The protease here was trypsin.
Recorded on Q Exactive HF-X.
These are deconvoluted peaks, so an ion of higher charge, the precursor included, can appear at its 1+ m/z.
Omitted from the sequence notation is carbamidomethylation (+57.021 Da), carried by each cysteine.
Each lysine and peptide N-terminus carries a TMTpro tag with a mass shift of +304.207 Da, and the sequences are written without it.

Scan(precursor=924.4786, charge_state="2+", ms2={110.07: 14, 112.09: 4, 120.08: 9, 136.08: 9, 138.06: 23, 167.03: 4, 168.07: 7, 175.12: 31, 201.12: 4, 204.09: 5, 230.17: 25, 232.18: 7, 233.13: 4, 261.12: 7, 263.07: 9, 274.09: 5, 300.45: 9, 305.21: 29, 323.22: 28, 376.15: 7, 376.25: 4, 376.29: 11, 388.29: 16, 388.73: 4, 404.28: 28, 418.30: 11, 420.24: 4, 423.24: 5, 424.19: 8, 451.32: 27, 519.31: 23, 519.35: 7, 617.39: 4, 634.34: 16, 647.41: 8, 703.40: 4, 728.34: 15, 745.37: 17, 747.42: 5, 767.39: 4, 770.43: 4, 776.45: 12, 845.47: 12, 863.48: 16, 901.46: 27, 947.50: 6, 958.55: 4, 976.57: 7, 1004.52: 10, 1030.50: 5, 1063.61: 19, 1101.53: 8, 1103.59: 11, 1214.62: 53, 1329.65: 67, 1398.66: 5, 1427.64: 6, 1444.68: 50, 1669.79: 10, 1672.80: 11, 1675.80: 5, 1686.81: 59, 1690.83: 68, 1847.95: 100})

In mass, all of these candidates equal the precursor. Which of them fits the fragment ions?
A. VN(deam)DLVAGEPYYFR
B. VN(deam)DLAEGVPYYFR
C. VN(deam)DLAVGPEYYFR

B
Matched b and y ions: 11 for A, 15 for B and 10 for C.

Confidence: 99%
Identified fragments:
112.09  immonium R-NH3
120.08  immonium F
136.08  immonium Y
175.12  y1
305.21  cleaved tag
376.29  a1
404.28  b1
424.19  internal PYY
519.31  b2
634.34  b3
728.34  y5-NH3
745.37  y5
747.42  b4
901.46  y7
947.50  b6
1004.52  b7
1030.50  y8
1101.53  y9
1103.59  b8
1214.62  y10
1329.65  y11
1427.64  y12-NH3
1444.68  y12
1847.95  precursor